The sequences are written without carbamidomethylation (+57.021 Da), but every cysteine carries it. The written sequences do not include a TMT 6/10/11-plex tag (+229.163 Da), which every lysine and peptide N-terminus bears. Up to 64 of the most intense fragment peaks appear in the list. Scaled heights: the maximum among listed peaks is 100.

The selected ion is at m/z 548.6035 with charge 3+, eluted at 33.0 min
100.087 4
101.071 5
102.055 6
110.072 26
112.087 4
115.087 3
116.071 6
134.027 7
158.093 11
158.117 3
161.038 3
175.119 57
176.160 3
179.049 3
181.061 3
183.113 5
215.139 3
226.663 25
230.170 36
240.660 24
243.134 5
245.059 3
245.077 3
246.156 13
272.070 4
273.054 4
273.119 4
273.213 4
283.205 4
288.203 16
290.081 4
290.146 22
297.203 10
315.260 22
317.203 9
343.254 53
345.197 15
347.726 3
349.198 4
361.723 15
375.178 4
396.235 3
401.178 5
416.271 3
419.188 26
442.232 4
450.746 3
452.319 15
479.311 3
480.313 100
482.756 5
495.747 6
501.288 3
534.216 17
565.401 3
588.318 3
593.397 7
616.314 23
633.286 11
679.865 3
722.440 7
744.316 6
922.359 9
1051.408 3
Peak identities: 175.119 = y1 +R | 290.146 = y2 +D | 419.188 = y3 +E | 534.216 = y4 +D | 633.286 = y5 +V | 922.359 = y7 +CQ(+0.98) | 1051.408 = y8 +E | 343.254 = b1 +I | 480.313 = b2 +H | 240.660 = b2++ | 593.397 = b3 +L | 297.203 = b3++ | 722.440 = b4 +E | 361.723 = b4++ | 158.093 = y1-NH3 | 273.119 = y2-NH3 | 401.178 = y3-H2O | 744.316 = y6-H2O | 315.260 = a1 | 452.319 = a2 | 565.401 = a3 | 215.139 = int(LE-CO) | 243.134 = int(LE) | 245.077 = int(DE) | 272.070 = int(EC-H2O) | 290.081 = int(EC) | 102.055 = E immonium | 110.072 = H immonium | 112.087 = R-NH3 immonium | 230.170 = whole tag
Best hit: IHLECQ(+0.98)VDEDR - 99%
Molecular formula: C65[13C]4H111N18[15N]O25S
Error: +3.8 ppm
Intensity explained: 71%
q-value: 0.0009
Protein: Titin (Ttn, A2ASS6)
Location: 4549-4559
Species: Mus musculus

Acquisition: The sample comes from Mus musculus. Recorded for this sample: strain: C57BL/6 background; material: tibialis anterior muscle; health: mixed: healthy and Duchenne muscular dystrophy models; time: 80 weeks of age; multiplexed genotypes: wild type, mdx, mdx52 (3 mice each); fraction: IEF fraction 20. The proteins had been digested by trypsin. MS instrument: Q Exactive | fragmentation: HCD.